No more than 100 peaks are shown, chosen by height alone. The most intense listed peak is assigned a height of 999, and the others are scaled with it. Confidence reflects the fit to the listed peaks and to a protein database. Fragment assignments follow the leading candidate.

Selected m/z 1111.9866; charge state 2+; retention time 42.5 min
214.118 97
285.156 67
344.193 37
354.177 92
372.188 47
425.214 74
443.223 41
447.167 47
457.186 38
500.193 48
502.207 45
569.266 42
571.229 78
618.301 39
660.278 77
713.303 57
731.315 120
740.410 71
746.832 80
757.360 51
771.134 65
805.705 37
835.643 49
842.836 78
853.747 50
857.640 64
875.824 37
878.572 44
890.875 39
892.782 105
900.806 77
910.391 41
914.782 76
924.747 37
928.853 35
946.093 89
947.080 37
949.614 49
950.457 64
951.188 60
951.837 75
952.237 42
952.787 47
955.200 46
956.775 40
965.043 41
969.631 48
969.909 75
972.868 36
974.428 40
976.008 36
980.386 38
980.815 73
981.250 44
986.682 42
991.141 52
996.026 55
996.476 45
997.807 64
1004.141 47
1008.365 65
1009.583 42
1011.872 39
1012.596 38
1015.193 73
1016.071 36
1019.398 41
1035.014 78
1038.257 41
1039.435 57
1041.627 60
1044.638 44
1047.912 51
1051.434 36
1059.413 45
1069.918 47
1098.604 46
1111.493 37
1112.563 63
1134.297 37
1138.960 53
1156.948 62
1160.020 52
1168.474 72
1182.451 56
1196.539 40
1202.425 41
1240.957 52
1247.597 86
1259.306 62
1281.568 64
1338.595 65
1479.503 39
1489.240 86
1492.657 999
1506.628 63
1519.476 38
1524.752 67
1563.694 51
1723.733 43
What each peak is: [(910.39, "y7+"), (1039.44, "y8+ +E"), (1168.47, "y9+ +E"), (1281.57, "y10+ +I"), (1492.66, "y13+ +PGG"), (746.83, "y13++"), (1563.69, "y14+ +A"), (1723.73, "y15+ +C(+57.02)"), (890.88, "y16++ +G"), (969.91, "y18++ +SA"), (214.12, "b3+ +AAA"), (285.16, "b4+ +A"), (372.19, "b5+ +S"), (443.22, "b6+ +A"), (660.28, "b8+ +GC(+57.02)"), (731.32, "b9+ +A"), (354.18, "b5-H2O+"), (425.21, "b6-H2O+"), (713.30, "b9-H2O+"), (344.19, "a5+")]
Peptide: AAAASAGC(+57.02)APGGIEENYDDIDR
Estimated probability: 99%
Molecular formula: C90H139N27O37S
Theoretical neutral mass: 2221.9546 Da
Matched intensity: 35%
Bond coverage: 11 of 21
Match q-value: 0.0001
Source protein: U1-type domain-containing protein (TGME49_275310, S8G468)
Residues: 455-476
Taxon: Toxoplasma gondii
Observed mass: 2221.959 Da
Order taken from the database: P10-G12, N16-R22

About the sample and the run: Source organism: Toxoplasma gondii ME49. Biotinylated proteins enriched on streptavidin magnetic beads, separated by SDS-PAGE, in-gel reduced, alkylated and trypsin-digested; peptides analysed by LC-MS/MS on Orbitrap Astral and Orbitrap Eclipse. Conditions of this sample: extract: streptavidin enrichment of biotinylated proteins, in-gel tryptic digest. Peptides were produced with trypsin as the protease.